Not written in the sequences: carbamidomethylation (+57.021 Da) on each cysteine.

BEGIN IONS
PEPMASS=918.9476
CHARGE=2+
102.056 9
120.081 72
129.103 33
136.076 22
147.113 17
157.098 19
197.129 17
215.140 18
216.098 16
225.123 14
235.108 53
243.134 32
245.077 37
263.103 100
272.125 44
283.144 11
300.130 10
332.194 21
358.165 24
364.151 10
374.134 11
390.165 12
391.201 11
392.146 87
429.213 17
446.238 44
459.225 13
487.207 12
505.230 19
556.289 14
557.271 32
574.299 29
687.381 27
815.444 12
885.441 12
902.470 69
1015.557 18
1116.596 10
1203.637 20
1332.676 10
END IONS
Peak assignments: {"y1": 147.113, "y3": 332.194, "y4": 446.238, "y5": 574.299, "y6": 687.381, "y7": 815.444, "y8": 902.470, "y9": 1015.557, "y10": 1116.596, "y11": 1203.637, "y12": 1332.676, "b2": 263.103, "b3": 392.146, "b4": 505.230, "y1-H2O": 129.103, "y4-NH3": 429.213, "y5-NH3": 557.271, "y8-NH3": 885.441, "b3-H2O": 374.134, "a2": 235.108, "a3": 364.151, "internal-TI-H2O": 197.129, "internal-TI": 215.140, "internal-SQ": 216.098, "internal-EL-H2O": 225.123, "internal-EL": 243.134, "internal-DE": 245.077, "internal-QNG": 300.130, "internal-DELE": 487.207, "E immonium": 102.056, "F immonium": 120.081}
Ranking:
#1 FDELESTISQIQNGQK (very high)
Chemical formula: C78H125N21O30; Monoisotopic mass: 1835.8901 Da; Precursor mass error: -5.2 ppm; Intensity explained: 84%; Protein's organism: Neurospora crassa

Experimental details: Taxonomy: Neurospora crassa. Sample details: strain: FGSC 2489; genotype: wild type; medium: Vogel's salts, pre-grown on 2% sucrose; treatment: cellobiose; dose: 0.5%; time: 2 minute. Proteins were cut into peptides with trypsin. Mass spectrometer: Q Exactive.